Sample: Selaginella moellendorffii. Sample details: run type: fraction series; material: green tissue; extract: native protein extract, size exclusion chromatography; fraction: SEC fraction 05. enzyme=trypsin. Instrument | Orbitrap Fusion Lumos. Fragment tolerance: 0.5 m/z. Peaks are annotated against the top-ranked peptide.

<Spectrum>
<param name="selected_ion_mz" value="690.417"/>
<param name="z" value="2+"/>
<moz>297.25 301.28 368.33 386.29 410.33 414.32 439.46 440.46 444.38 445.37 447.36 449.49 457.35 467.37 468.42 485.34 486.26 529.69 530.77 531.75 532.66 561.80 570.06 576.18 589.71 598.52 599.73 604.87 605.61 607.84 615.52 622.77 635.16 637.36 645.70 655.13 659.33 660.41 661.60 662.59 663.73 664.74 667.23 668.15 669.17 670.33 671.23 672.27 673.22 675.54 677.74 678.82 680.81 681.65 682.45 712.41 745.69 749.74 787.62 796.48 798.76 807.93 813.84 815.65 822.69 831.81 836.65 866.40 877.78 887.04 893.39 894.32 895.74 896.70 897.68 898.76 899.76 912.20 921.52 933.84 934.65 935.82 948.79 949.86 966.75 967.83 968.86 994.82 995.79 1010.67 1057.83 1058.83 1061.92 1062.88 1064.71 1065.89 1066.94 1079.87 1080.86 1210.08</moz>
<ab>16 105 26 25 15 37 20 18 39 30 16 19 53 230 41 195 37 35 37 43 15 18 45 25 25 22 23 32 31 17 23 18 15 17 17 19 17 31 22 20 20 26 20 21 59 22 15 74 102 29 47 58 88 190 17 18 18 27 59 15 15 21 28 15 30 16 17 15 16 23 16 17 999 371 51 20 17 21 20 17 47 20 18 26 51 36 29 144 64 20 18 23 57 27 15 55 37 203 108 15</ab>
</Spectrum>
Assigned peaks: 895.74 y9, 896.70 y9 iso1, 467.37 b6-H2O or y5-H2O, 1079.87 b12, 485.34 b6 or y5, 681.65 parent-H2O^2, 994.82 y10, 1080.86 b12 iso1, 301.28 y3, 995.79 y10 iso1, 1061.92 b12-H2O, 1065.89 y11, 457.35 a6, 966.75 b11, 414.32 y4, 1066.94 y11 iso1, 967.83 b11 iso1, 1062.88 b12-H2O iso1, 368.33 b5-H2O, 386.29 b5, 598.52 y6
Likeliest peptide: GLGSAVPISLALPGK (prob. 99%)
Explained intensity: 59%
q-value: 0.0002
Residues the ladder does not order: G1-S4, P7-S9, L10-A11, P13-K15